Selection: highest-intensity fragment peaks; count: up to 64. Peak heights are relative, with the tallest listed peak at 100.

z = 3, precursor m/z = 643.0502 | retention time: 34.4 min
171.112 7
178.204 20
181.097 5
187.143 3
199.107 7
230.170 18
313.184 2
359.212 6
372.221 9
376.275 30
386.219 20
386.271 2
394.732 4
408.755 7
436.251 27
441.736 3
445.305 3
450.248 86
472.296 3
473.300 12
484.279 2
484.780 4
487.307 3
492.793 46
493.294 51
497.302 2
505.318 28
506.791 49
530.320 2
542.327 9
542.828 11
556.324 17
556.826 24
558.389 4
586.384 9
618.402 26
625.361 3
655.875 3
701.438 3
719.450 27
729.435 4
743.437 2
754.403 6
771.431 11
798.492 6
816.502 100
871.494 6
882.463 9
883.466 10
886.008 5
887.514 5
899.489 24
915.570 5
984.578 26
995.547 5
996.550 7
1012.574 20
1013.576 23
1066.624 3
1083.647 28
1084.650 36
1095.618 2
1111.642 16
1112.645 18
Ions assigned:
- y1, 376.275
- y2, 505.318
- y3, 618.402
- y4, 719.450
- y5, 816.502
- y5²⁺, 408.755
- y6, 915.570
- b1, 386.271
- b4, 771.431
- b4²⁺, 386.219
- b5, 899.489
- b5²⁺, 450.248
- b6, 1012.574
- b6²⁺, 506.791
- b7, 1111.642
- b7²⁺, 556.324
- y2-H2O, 487.307
- y4-H2O, 701.438
- y5-H2O, 798.492
- b2-NH3, 497.302
- b3-NH3, 625.361
- b3-NH3²⁺, 313.184
- b4-NH3, 754.403
- b5-NH3, 882.463
- b5-NH3²⁺, 441.736
- b6-NH3, 995.547
- a4, 743.437
- a5, 871.494
- a6, 984.578
- a7, 1083.647
- PT-CO internal, 171.112
- PT-H2O internal, 181.097
- PT internal, 199.107
- whole tag, 230.170
- b7²⁺ isotope, 556.826
- b5-NH3 isotope, 883.466
- b6 isotope, 1013.576
- a7 isotope, 1084.650
- b7 isotope, 1112.645
Peptide: [TMT6plex]-RQQEQLVPTLEK[TMT6plex]
Chance of being right: 0.99
Close rivals: -
Formula: C79[13C]8H149N21[15N]2O25 | Calculated monoisotopic mass: 1926.1304 Da | Mass error: -0.8 ppm | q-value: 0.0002 | Source protein: Fatty acid synthase (Fasn, P19096) | Residues: 1106-1117 | Organism: Mus musculus | Measured neutral mass: 1926.129 Da | Stretches of unproven order: Q2-E4

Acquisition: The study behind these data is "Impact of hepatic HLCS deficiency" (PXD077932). Organism(s): Mus musculus. Experimental condition: run type: fraction series; material: liver; genotype: Hlcs floxed; time: 24 h fasted; tmt mix: eGFP-injected control and iCre-injected Hlcs liver knockout; fraction: 2. Protein cleavage by trypsin. Note that the data were acquired on Orbitrap Fusion Lumos with HCD fragmentation.